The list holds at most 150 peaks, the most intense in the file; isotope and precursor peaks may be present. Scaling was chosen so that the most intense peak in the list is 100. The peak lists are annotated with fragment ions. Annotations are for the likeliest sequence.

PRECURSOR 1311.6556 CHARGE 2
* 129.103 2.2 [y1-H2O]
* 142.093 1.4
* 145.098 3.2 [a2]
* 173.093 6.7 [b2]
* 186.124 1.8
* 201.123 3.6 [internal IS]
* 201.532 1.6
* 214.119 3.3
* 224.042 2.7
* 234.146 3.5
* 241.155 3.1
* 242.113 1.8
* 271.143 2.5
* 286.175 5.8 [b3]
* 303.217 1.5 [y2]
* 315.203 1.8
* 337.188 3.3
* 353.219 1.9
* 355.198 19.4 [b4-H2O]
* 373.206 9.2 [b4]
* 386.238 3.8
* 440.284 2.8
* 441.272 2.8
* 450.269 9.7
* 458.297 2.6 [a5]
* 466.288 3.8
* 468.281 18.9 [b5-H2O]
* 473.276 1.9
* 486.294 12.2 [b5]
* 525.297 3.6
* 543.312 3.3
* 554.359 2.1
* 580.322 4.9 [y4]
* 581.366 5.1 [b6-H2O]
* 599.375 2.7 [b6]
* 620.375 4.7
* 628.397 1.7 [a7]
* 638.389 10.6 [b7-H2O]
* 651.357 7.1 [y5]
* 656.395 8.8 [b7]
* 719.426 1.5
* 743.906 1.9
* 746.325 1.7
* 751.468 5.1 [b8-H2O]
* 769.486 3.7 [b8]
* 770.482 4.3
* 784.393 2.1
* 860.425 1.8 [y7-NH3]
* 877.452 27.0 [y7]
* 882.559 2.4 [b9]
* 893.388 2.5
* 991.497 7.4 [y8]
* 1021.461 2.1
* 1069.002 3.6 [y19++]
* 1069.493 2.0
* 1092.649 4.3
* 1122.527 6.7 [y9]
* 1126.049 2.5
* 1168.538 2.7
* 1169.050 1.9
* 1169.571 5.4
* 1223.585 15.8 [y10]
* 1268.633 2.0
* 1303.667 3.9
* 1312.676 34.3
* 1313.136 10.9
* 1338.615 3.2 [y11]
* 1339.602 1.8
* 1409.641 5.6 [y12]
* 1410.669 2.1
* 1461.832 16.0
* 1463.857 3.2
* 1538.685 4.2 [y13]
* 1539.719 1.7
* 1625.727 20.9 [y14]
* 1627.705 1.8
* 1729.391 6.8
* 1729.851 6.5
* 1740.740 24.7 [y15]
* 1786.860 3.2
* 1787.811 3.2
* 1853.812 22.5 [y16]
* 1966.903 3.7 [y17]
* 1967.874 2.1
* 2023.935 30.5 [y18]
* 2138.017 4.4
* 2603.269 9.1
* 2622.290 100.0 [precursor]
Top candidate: TAISLLGLLDSEADTMNPEANYRK (prob. 0.99)
Theoretical neutral mass: 2621.3007 Da | Precursor error: -1.5 ppm | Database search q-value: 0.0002 | Protein's organism: Bacillus subtilis

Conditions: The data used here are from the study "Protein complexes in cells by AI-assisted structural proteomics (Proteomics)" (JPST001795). Species sampled: Bacillus subtilis subsp. subtilis str. 168. In-cell crosslinking mass spectrometry (DSSO crosslinker) and co-fractionation mass spectrometry were combined to identify protein–protein interactions in Bacillus subtilis 168. The interactions were then modelled with AlphaFold-Multimer. A whole-cell label-free proteome of untreated cells was used to estimate protein abundance. Sample details: strain: 168. The proteins were cleaved with trypsin. Mass spectrometer: Q Exactive.